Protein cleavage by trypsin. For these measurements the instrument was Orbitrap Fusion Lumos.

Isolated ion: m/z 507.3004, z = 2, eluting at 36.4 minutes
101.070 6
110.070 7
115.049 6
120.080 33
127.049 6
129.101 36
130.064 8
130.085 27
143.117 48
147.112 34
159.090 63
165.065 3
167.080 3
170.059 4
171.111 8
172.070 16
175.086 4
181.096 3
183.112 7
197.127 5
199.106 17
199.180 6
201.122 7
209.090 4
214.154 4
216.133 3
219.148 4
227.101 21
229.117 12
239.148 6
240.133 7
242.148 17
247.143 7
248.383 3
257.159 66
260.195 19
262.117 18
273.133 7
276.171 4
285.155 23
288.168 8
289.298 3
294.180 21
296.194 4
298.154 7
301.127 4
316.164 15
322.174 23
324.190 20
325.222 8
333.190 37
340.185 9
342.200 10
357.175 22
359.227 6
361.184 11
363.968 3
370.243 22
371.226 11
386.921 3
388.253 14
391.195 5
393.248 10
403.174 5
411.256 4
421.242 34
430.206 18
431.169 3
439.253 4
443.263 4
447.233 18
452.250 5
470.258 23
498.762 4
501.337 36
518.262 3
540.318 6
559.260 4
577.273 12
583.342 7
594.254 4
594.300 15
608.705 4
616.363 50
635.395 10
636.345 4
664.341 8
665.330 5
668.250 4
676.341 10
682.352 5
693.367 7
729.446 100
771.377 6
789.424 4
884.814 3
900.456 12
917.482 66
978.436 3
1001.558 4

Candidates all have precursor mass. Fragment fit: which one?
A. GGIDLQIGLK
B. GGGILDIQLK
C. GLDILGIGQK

The answer is B.

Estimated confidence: almost certain, 99%
Fragment annotation:
y1	147.112
y2	260.195
y3	388.253
y4	501.337
y5	616.363
y6	729.446
b2	115.049
b3	172.070
b4	285.155
y1-H2O	129.101
y1-NH3	130.085
y3-H2O	370.243
y3-NH3	371.226
a4	257.159
internal ILD	342.200
internal DIQ	357.175
internal LDIQ	470.258
Q immonium	101.070